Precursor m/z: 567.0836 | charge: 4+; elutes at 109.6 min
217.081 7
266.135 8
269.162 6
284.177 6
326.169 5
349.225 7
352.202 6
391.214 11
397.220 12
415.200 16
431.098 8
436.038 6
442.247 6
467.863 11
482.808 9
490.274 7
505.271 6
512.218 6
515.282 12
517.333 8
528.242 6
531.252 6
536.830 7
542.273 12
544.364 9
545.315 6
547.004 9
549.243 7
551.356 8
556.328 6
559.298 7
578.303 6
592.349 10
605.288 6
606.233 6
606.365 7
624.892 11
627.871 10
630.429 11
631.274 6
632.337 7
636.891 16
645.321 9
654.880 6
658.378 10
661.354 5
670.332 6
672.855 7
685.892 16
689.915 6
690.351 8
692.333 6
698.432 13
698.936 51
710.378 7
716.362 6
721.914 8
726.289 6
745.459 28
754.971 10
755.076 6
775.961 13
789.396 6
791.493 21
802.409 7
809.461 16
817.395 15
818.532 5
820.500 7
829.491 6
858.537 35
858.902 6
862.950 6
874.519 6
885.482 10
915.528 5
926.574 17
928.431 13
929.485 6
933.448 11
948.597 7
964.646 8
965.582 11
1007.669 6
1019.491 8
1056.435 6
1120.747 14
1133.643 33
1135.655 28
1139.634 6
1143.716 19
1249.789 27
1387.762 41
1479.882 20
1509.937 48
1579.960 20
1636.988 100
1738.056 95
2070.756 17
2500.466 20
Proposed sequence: ALETLTGALFQRPPLIAAVKR
Assignment confidence: high, 90%
Close rivals: none close
Modifications: none
Calculated mass: 2264.3369 Da
Precursor error: -13.9 ppm
Cleavages seen: 9 of 20
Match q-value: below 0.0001
Source protein: H/ACA ribonucleoprotein complex subunit DKC1 (DKC1, O60832)
Species: Homo sapiens
Observed mass: 2264.305 Da
Residues whose order the peaks leave open: A1-L5, P13-I16, A17-R21
Fragment ions: 544.364 [y5], 964.646 [y9], 1120.747 [y10 +R], 624.892 [y11(2+) +Q], 698.432 [y12(2+) +F], 754.971 [y13(2+) +L], 1579.960 [y14 +A], 1636.988 [y15 +G], 1738.056 [y16 +T], 689.915 [y12-17(2+)], 545.315 [LFQR internal]

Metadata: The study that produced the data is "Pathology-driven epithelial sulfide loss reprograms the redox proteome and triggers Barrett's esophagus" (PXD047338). The specimen is from Homo sapiens. Sample details: material: esophageal biopsy. Digested with trypsin. Note that the instrument was timsTOF Pro 2.